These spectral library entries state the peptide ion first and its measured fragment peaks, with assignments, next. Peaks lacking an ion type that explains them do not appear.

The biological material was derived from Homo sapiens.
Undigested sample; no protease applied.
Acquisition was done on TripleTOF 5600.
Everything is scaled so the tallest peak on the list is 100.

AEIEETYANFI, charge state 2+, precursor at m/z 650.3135
86.098; 73 [imm(L/I)] | 120.081; 100 [imm(F)] | 132.101; 12 [y1] |
136.076; 20 [imm(Y)] | 173.092; 42 [a2] | 201.089; 69 [b2] |
243.136; 24 [EI internal] | 286.173; 7 [a3] | 372.178; 9 [EIE internal] |
443.213; 8 [b4] | 572.267; 10 [b5] | 627.311; 18 [y5] |
673.307; 10 [b6] | 818.364; 9 [b7-H2O] | 889.395; 7 [b8-H2O] |
907.415; 8 [b8]
Confidence in the match: 99%

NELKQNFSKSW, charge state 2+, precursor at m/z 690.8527
84.080; 38 [imm(K-NH3)] | 205.100; 31 [y1] | 216.101; 45 [a2] |
244.091; 59 [b2] | 292.131; 33 [y2] | 357.176; 25 [b3] |
485.270; 21 [b4] | 507.254; 17 [y4] | 569.314; 25 [y9++] |
595.323; 13 [b5-H2O] | 727.369; 14 [b6] | 874.443; 15 [b7] |
879.411; 15 [y7-NH3] | 896.436; 15 [y7] | 961.488; 16 [b8] |
1071.576; 25 [b9-H2O] | 1089.582; 38 [b9] | 1137.601; 16 [y9] |
1158.568; 32 [b10-H2O] | 1176.583; 17 [b10] | 1380.684; 100 [prec]
Confidence in the match: 99%